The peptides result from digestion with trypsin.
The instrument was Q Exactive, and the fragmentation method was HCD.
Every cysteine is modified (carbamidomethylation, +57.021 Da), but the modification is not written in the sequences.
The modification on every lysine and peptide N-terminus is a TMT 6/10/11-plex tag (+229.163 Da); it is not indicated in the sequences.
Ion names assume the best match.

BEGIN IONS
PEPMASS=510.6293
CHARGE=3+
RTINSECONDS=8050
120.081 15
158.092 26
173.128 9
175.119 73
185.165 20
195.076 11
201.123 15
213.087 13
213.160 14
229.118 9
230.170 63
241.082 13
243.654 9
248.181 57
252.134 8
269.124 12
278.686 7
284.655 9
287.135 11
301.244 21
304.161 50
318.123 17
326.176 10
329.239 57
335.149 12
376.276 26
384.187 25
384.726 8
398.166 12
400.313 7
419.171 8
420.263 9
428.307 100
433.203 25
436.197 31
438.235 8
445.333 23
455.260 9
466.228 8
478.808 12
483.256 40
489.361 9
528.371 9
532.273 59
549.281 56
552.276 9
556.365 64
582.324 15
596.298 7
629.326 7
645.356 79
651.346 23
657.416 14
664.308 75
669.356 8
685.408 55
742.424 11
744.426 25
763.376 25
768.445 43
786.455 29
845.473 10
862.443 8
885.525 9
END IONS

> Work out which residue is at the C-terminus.
Arginine [R].

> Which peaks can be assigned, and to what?
175.119 is y1 +R, 304.161 is y2 +E, 433.203 is y3 +E, 532.273 is y4 +V, 645.356 is y5 +L, 744.426 is y6 +V, 845.473 is y7 +T, 329.239 is b1 +V, 428.307 is b2 +V, 556.365 is b3 +Q, 685.408 is b4 +E, 786.455 is b5 +T, 885.525 is b6 +V, 158.092 is y1-NH3, 287.135 is y2-NH3, 768.445 is b5-H2O, 301.244 is a1, 400.313 is a2, 528.371 is a3, 657.416 is a4, 173.128 is int TV-CO, 185.165 is int VL-CO, 201.123 is int TV, 213.160 is int VL, 229.118 is int VE, 230.170 is whole tag

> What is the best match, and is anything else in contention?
{"VVQETVLVEER": 0.99}